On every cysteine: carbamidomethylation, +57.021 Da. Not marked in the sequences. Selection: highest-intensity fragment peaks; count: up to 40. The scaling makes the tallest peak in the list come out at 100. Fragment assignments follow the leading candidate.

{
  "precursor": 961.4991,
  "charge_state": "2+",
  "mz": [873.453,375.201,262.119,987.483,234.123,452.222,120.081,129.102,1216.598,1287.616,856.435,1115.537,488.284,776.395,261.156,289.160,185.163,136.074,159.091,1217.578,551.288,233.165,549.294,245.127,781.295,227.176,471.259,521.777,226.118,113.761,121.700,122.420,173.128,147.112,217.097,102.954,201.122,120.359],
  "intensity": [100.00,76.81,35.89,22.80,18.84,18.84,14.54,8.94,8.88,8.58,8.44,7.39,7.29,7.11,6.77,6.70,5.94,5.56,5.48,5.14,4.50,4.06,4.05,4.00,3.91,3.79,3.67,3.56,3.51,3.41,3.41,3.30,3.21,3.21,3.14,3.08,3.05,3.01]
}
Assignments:
m/z 289.160: y3
m/z 452.222: y4
m/z 551.288: y5
m/z 776.395: y8
m/z 873.453: y9
m/z 987.483: y10
m/z 1115.537: y11
m/z 1216.598: y12
m/z 1287.616: y13
m/z 262.119: b2
m/z 375.201: b3
m/z 488.284: b4
m/z 856.435: y9-17
m/z 471.259: b4-17
m/z 234.123: a2
m/z 226.118: int. PGA
m/z 227.176: int. LL
m/z 233.165: int. FL-28
m/z 261.156: int. FL
m/z 120.081: imm(F)
m/z 136.074: imm(Y)
Shortlist:
1. NFLLFATQNPPGAVYGGR (firm)
Precursor error: -0.5 ppm; Explained intensity: 84%; Backbone bonds with an ion: 12 of 17; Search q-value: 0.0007; Neutral mass: 1920.984 Da; Stretches of unproven order: N1-F2, P11-A13, G16-R18

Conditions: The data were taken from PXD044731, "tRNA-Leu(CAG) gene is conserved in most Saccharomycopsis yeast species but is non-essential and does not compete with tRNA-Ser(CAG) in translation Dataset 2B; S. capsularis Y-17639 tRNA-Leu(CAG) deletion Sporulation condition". Sample source (organism): Saccharomycopsis capsularis. The sample: strain: NRRL Y-17639; genotype: tRNA-Leu(CAG) deletion; material: cells; treatment: sporulation condition; medium: YM agar; time: 24 days at 25 °C. Proteins were digested with trypsin. Data were collected on Q Exactive. Fragments with a clear isotope pattern were recalculated as singly charged ions.